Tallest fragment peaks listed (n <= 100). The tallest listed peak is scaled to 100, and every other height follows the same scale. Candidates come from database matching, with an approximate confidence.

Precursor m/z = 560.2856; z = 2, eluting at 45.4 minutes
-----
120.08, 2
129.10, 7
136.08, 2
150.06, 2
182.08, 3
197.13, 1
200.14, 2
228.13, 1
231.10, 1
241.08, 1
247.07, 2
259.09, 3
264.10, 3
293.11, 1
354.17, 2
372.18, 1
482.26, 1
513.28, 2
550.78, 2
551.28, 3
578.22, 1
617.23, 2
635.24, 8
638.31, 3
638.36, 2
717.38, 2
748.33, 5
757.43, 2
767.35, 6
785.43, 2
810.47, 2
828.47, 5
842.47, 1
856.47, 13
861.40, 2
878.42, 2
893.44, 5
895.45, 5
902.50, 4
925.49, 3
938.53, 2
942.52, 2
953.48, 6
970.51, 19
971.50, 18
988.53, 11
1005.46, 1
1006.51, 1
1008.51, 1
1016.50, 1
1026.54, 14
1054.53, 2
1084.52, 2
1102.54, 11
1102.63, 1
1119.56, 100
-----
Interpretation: [-17.0265]-QLKERFANM (very high)
PTMs: cyclisation to pyroglutamate on the N-terminus | Calculated monoisotopic mass: 1118.5543 Da | Matched intensity: 58% | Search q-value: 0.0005 | From protein: Histone-lysine N-methyltransferase, H3 lysine-79 specific (DOT1L, Q8TEK3) | Location: 252-260 | Organism: Homo sapiens | Neutral mass: 1118.557 Da | Stretches of unproven order: Q1-L2
Ion assignments:
* 150.06 = y1
* 264.10 = y2
* 638.31 = y5
* 767.35 = y6
* 895.45 = y7
* 482.26 = b4
* 638.36 = b5
* 785.43 = b6
* 856.47 = b7
* 970.51 = b8
* 247.07 = y2-NH3
* 878.42 = y7-NH3
* 953.48 = b8-NH3
* 197.13 = a2
* 757.43 = a6
* 828.47 = a7
* 942.52 = a8
* 551.28 = parent-H2O^2
* 1119.56 = parent
* 120.08 = imm(F)

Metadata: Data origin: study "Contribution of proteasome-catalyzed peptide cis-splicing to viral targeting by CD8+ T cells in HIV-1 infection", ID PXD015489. Species: Homo sapiens. Conditions of this sample: strain: C8166; material: T cell line cells; treatment: uninfected; extract: HLA class I-bound peptides (W6/32 immunoprecipitation). Enzyme: none (no digestion step). Data were collected on Orbitrap Fusion Lumos.